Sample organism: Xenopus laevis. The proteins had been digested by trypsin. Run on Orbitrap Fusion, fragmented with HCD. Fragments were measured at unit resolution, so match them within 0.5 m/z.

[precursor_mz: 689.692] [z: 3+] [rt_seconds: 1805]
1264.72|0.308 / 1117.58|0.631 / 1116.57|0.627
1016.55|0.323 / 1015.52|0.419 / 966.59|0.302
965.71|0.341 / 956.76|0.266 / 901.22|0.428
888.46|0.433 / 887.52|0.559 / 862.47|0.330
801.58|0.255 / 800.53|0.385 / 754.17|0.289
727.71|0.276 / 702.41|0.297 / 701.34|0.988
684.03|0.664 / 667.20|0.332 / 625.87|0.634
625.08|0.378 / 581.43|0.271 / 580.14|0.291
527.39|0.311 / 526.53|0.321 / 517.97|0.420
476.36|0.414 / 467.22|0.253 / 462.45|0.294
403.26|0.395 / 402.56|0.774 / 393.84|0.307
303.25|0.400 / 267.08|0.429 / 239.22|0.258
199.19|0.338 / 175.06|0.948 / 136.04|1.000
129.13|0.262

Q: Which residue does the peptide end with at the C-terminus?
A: Arginine (R)

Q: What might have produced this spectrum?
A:
1. HEEAISHFTQSVGVIEKR: confident

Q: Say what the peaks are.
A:
y6 701.34
y1 175.06
b7^2 402.56
y10 1116.57
y8 887.52
b2 267.08
y16^2 901.22
y9 1015.52
b8^2 476.36
y2 303.25
y7 800.53
y17^2 965.71
b6 667.20
y9+i 1016.55
b9^2 526.53
y6+i 702.41
b5 580.14
y17-18^2 or y17-17^2 956.76
y7+i 801.58
b4 467.22

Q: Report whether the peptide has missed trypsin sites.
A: Uncut after K17; total 1.

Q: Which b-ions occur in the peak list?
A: b2, b4, b5, b6, b7, b8 and b9.

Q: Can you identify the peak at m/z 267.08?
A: m/z 267.08 corresponds to b2, i.e. the first 2 residues (HE), charge 1+.